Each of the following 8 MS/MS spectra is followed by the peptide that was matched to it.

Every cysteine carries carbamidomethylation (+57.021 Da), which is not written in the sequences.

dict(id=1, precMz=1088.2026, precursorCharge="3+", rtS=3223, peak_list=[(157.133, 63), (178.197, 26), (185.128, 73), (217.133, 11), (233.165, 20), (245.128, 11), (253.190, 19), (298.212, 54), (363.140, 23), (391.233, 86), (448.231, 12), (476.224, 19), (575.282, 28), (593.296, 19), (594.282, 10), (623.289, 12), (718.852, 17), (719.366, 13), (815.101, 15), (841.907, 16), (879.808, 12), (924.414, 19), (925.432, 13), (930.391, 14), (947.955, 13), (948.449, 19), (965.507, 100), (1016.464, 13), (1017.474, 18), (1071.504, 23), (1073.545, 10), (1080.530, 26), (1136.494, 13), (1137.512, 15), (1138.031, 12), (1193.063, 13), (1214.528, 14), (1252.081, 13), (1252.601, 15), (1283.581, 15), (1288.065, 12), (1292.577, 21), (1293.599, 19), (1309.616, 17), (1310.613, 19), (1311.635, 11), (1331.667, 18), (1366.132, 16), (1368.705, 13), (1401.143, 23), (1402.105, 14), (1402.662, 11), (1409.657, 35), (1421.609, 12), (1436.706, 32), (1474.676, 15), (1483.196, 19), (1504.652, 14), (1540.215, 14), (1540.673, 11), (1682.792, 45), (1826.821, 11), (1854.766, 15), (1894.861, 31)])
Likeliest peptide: ALLFSNNTQELHPDPFQTEDPFKSDPFK (confidence 0.90)
Formula: C149H216N36O47
Theoretical neutral mass: 3261.5619 Da
Explained intensity: 57%
Bonds covered: 13 of 27
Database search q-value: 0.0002
Protein's organism: Homo sapiens
Fragment ions: [(965.51, "y8"), (391.23, "y3"), (185.13, "b2"), (157.13, "a2"), (298.21, "b3"), (1682.79, "y14"), (1409.66, "y24^2"), (1894.86, "y16"), (575.28, "y5-H2O"), (1080.53, "y9"), (1401.14, "y24-NH3^2"), (1293.60, "y11-NH3"), (1483.20, "y25^2"), (593.30, "y5"), (1310.61, "y11"), (948.45, "y16^2 iso1"), (1366.13, "y23^2"), (841.91, "y14^2"), (1474.68, "y25-NH3^2"), (1193.06, "y20-NH3^2"), (947.96, "y16^2"), (1368.71, "b12"), (1016.46, "y17^2"), (1252.08, "y21^2"), (217.13, "int. PF-CO"), (245.13, "int. PF")]

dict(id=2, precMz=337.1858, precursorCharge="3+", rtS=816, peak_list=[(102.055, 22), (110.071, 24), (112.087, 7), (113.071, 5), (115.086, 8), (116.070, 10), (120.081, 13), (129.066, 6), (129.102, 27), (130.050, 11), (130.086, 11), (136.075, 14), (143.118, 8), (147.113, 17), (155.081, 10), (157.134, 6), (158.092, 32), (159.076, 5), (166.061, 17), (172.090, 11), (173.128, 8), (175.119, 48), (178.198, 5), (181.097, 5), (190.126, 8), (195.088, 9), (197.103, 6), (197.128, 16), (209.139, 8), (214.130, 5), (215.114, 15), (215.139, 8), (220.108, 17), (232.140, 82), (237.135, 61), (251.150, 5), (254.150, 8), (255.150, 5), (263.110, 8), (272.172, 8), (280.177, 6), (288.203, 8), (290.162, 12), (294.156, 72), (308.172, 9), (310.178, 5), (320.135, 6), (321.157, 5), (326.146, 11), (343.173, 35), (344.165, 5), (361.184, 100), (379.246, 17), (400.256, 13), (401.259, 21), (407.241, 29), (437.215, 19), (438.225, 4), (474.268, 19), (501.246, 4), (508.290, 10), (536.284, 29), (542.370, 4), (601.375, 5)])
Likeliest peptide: VHGLEIEGR (confidence 0.99)
Formula: C43H72N14O14
Theoretical neutral mass: 1008.5352 Da
Explained intensity: 64%
Bonds covered: 7 of 8
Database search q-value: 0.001
Protein's organism: Homo sapiens
Fragment ions: [(361.18, "y3"), (232.14, "y2"), (294.16, "b3"), (237.14, "b2"), (175.12, "y1"), (343.17, "y3-H2O"), (158.09, "y1-NH3"), (536.28, "b5"), (407.24, "b4"), (110.07, "H immonium"), (102.06, "E immonium"), (474.27, "y4"), (437.22, "int. HGLE"), (379.25, "a4"), (215.11, "y2-NH3"), (172.09, "y3-H2O^2"), (508.29, "a5"), (308.17, "int. HGL"), (195.09, "int. HG"), (209.14, "a2"), (112.09, "R-NH3 immonium"), (181.10, "y3^2"), (214.13, "y2-H2O")]

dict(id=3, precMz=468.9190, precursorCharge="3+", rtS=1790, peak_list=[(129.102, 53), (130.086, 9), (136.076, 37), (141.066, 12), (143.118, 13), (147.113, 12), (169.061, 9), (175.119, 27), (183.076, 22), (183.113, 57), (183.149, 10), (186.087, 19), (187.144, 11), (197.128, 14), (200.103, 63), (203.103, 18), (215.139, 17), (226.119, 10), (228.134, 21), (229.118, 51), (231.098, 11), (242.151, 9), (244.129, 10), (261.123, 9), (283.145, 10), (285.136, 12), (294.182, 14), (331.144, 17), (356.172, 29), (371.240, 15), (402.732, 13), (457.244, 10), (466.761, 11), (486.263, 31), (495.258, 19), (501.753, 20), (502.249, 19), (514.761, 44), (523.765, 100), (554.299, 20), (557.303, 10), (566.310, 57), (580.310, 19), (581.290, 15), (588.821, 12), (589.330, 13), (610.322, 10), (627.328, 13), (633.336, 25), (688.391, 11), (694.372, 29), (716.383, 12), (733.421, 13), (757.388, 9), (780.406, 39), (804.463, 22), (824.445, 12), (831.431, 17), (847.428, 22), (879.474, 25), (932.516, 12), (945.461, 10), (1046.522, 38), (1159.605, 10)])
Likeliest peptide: AQMLHLHGTGIQV (confidence 0.99)
Formula: C61H101N19O17S
Theoretical neutral mass: 1403.7344 Da
Explained intensity: 34%
Bonds covered: 8 of 12
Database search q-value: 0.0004
Protein's organism: Homo sapiens
Fragment ions: [(523.77, "b10^2"), (200.10, "b2"), (229.12, "y2-NH3"), (514.76, "b10-H2O^2"), (1046.52, "b10"), (694.37, "b6"), (183.08, "b2-NH3"), (228.13, "y2-H2O"), (580.31, "b11^2"), (495.26, "b9^2"), (331.14, "b3"), (831.43, "b7"), (581.29, "b5"), (1159.61, "b11")]

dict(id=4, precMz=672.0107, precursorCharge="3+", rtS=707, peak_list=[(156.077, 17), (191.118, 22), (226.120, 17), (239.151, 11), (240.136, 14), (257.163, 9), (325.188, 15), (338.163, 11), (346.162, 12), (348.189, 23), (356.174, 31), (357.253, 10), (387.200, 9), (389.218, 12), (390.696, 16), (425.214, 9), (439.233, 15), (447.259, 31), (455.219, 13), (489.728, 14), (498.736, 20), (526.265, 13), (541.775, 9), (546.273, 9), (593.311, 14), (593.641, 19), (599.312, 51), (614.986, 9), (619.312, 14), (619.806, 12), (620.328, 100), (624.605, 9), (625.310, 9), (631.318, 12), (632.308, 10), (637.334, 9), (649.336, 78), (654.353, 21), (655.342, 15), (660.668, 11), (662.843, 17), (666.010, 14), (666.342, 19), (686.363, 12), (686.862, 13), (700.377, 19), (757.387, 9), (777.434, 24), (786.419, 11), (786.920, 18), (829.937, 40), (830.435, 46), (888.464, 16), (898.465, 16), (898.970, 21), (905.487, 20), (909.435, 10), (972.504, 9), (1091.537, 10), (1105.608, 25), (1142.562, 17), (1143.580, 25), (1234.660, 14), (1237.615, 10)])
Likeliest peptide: AFHSSLHESIQKPYNQK (confidence 0.99)
Formula: C90H136N26O27
Theoretical neutral mass: 2013.0068 Da
Explained intensity: 55%
Bonds covered: 11 of 16
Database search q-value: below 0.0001
Protein's organism: Homo sapiens
Fragment ions: [(649.34, "y5"), (599.31, "y15^3"), (830.44, "y14^2 iso1"), (829.94, "y14^2"), (356.17, "b3"), (1105.61, "y9"), (777.43, "y6"), (191.12, "a2"), (898.97, "y15^2 iso1"), (498.74, "b9^2"), (905.49, "y7"), (666.34, "precursor-NH3^3"), (786.92, "y13^2 iso1"), (898.47, "y15^2"), (888.46, "y7-NH3"), (390.70, "b7^2"), (1234.66, "y10"), (666.01, "precursor-H2O^3"), (489.73, "b9-H2O^2"), (619.31, "b11^2"), (455.22, "b8^2"), (686.86, "y11^2 iso1"), (389.22, "y3"), (686.36, "y11^2"), (338.16, "b3-H2O"), (786.42, "y13^2"), (1237.62, "b11"), (909.44, "b8"), (632.31, "y5-NH3"), (1091.54, "b10-H2O"), (625.31, "b6-H2O"), (546.27, "b10-H2O^2"), (257.16, "y2-H2O")]

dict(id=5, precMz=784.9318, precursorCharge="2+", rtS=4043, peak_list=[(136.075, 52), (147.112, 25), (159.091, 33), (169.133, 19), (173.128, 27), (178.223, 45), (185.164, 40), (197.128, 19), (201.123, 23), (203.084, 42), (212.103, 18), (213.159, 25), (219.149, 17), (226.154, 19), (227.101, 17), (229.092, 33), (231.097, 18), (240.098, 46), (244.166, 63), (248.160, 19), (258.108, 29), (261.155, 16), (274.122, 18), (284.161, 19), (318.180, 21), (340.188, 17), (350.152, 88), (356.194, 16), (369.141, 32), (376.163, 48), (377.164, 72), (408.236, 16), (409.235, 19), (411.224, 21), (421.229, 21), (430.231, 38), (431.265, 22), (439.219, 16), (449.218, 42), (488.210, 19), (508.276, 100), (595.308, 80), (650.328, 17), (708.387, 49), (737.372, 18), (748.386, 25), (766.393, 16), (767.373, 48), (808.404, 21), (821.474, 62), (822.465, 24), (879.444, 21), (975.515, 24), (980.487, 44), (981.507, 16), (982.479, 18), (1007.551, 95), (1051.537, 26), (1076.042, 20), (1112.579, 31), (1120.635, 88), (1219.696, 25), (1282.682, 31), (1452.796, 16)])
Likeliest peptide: MAFVLWLLSPYTK (confidence 0.99)
Formula: C78H117N15O17S
Theoretical neutral mass: 1567.8473 Da
Explained intensity: 48%
Bonds covered: 11 of 12
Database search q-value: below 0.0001
Protein's organism: Homo sapiens
Fragment ions: [(508.28, "y4"), (1007.55, "y8"), (1120.64, "y9"), (350.15, "b3"), (595.31, "y5"), (821.47, "y7"), (136.08, "Y immonium"), (708.39, "y6"), (449.22, "b4"), (203.08, "b2"), (185.16, "int. VL-CO"), (159.09, "W immonium"), (173.13, "int. LS-CO"), (147.11, "y1"), (1219.70, "y10"), (213.16, "int. VL"), (748.39, "b6"), (201.12, "int. LS"), (431.27, "int. AFVL"), (411.22, "y3"), (318.18, "int. AFV"), (248.16, "y2")]

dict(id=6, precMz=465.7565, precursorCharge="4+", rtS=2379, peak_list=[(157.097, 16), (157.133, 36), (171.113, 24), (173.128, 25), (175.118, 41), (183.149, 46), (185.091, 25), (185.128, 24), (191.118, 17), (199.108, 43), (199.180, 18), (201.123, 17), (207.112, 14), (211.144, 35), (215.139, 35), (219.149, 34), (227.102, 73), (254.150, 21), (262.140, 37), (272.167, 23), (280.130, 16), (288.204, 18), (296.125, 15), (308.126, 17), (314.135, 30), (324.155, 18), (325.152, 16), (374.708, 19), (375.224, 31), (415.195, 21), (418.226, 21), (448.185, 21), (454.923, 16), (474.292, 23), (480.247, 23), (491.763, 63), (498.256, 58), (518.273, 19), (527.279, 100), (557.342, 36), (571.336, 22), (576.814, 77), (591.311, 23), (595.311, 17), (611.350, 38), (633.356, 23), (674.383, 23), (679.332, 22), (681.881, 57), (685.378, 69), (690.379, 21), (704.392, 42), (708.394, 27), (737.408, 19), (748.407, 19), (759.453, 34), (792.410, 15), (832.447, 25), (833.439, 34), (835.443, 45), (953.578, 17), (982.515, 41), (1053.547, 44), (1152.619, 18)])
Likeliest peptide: LASPEPLVAFSHHVLDK (confidence 0.99)
Formula: C86H134N22O24
Theoretical neutral mass: 1858.9941 Da
Explained intensity: 63%
Bonds covered: 12 of 16
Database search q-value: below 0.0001
Protein's organism: Homo sapiens
Fragment ions: [(527.28, "y9^2"), (576.81, "y10^2"), (227.10, "int. PE"), (491.76, "y8^2"), (498.26, "b5"), (681.88, "y12^2"), (183.15, "int. PL-CO"), (835.44, "y7"), (1053.55, "y9"), (199.11, "int. PE-CO"), (982.52, "y8"), (611.35, "y5"), (262.14, "y2"), (157.13, "a2"), (211.14, "int. PL"), (375.22, "y3"), (314.14, "int. SPE"), (708.39, "b7"), (185.09, "int. SP"), (171.11, "int. VA"), (185.13, "b2"), (633.36, "y11^2"), (480.25, "b5-H2O"), (474.29, "y4"), (254.15, "b3-H2O"), (418.23, "y7^2"), (690.38, "b7-H2O"), (518.27, "y9-H2O^2"), (374.71, "y6^2"), (748.41, "y6"), (324.16, "int. PEP"), (1152.62, "y10"), (595.31, "b6"), (454.92, "y12^3"), (157.10, "int. SP-CO"), (296.13, "int. SPE-H2O")]

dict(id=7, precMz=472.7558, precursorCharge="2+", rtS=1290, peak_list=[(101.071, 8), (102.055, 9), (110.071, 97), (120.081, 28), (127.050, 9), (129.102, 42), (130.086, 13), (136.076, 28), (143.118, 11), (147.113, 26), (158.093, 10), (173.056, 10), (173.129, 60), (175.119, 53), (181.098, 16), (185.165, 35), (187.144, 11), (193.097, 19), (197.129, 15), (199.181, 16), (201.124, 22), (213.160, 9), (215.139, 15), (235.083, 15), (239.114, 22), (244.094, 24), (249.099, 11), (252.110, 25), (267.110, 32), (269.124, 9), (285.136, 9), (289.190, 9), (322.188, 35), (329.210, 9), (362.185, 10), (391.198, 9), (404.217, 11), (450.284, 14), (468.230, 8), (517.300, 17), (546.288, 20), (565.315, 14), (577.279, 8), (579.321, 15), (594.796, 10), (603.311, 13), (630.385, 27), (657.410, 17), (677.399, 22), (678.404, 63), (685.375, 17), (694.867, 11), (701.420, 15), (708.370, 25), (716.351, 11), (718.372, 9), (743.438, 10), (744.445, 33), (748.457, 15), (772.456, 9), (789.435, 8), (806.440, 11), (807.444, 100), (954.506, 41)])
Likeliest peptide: GDAALLDAAK (confidence 0.90)
Formula: C40H69N11O15
Theoretical neutral mass: 943.4975 Da
Explained intensity: 17%
Bonds covered: 7 of 9
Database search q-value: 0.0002
Fragment ions: [(129.10, "y1-H2O"), (630.39, "y6"), (147.11, "y1"), (244.09, "b3"), (201.12, "y2-NH3"), (517.30, "y5"), (701.42, "y7"), (130.09, "y1-NH3"), (404.22, "y4"), (173.06, "b2"), (289.19, "y3"), (772.46, "y8")]

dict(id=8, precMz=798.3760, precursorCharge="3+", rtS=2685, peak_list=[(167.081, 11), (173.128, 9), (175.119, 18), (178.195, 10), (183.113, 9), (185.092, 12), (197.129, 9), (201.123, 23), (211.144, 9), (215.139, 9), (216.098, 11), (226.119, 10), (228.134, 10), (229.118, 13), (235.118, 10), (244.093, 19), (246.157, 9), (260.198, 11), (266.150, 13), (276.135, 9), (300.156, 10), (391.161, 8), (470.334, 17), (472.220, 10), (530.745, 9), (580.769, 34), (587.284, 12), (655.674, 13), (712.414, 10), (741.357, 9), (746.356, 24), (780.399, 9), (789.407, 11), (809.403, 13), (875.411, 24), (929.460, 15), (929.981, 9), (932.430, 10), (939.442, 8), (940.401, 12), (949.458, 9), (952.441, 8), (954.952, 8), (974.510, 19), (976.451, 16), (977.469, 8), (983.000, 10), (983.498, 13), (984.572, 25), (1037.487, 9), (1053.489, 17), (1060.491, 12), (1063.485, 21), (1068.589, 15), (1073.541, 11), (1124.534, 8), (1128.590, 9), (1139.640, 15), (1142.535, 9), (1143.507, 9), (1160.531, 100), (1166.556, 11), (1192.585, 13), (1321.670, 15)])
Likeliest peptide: ENFVMESLPSVPSTEGNSQQGR (confidence 0.90)
Formula: C99H157N29O38S
Theoretical neutral mass: 2392.0965 Da
Explained intensity: 36%
Bonds covered: 9 of 21
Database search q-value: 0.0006
Protein's organism: Homo sapiens
Fragment ions: [(1160.53, "y11"), (580.77, "y11^2"), (746.36, "y7"), (875.41, "y8"), (1063.49, "y10"), (244.09, "b2"), (175.12, "y1"), (976.45, "y9"), (216.10, "a2"), (932.43, "b8-H2O"), (472.22, "b4-H2O"), (1143.51, "y11-NH3"), (1142.54, "y11-H2O"), (952.44, "y18^2"), (391.16, "b3")]

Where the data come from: This one is from Homo sapiens. Flag immunoprecipitation-mass spectrometry was used to find proteins that interact with CDK4, seeking deubiquitinases that control CDK4 stability. HEK-293T cells were transfected with Flag-tagged CDK4 or an empty Flag vector and the anti-Flag pull-downs were compared. Recorded for this sample: strain: HEK-293T; material: cells; genotype: Flag empty vector; treatment: anti-Flag immunoprecipitation; time: 48 h after transfection; extract: Flag M2-agarose pull-down, SDS-PAGE. enzyme=trypsin. The instrument in this experiment was Orbitrap Fusion Lumos; ions were fragmented by HCD.